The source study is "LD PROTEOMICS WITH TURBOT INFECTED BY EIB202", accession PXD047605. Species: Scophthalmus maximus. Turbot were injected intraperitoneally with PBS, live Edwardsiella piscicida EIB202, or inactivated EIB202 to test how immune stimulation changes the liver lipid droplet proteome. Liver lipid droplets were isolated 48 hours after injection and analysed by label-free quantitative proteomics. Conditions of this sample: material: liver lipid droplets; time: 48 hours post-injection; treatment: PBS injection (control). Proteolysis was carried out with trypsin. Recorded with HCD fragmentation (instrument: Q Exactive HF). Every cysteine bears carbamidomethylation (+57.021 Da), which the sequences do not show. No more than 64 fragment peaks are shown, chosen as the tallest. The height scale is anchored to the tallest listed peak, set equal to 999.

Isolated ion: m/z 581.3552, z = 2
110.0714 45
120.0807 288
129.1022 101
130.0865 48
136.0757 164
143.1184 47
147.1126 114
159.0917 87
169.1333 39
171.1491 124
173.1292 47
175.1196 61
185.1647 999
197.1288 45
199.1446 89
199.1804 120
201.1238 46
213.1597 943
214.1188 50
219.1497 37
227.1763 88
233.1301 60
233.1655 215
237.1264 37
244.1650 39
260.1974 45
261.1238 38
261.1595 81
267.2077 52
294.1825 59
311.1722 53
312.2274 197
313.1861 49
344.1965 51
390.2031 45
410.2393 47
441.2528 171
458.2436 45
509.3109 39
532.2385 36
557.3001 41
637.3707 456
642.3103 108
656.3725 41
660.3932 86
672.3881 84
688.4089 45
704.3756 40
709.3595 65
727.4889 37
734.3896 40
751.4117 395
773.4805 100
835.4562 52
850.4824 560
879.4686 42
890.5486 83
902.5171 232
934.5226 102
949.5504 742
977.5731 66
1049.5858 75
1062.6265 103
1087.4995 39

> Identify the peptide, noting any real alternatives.
VLVVNPVFFK
Estimated probability: 0.99

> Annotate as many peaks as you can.
F immonium = 120.08 | y1-H2O = 129.10 | y1-NH3 = 130.09 | y1 = 147.11 | int. PV-CO = 169.13 | int. VV-CO = 171.15 | a2 = 185.16 | int. PV = 197.13 | int. VV = 199.14 | b2 = 213.16 | int. VN = 214.12 | y2 = 294.18 | int. VNP = 311.17 | b3 = 312.23 | int. VVN = 313.19 | int. PVF = 344.20 | int. VVNP = 410.24 | y3 = 441.25 | y5 = 637.37 | y6-NH3 = 734.39 | y6 = 751.41 | y7 = 850.48 | y8 = 949.55 | y9 = 1062.63

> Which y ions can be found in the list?
y1, y2, y3, y5, y6, y7, y8 and y9.

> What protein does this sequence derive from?
CMP-N-acetylneuraminate-beta-galactosamide-alpha-2,3-sialyltransferase 2 (SMAX5B_002805, A0A2U9BF92), residues 273 to 282 (not unique: other genes encoding it, 1).

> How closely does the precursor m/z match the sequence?
Using the theoretical m/z of 581.3552, one obtains an error of +0.1 ppm.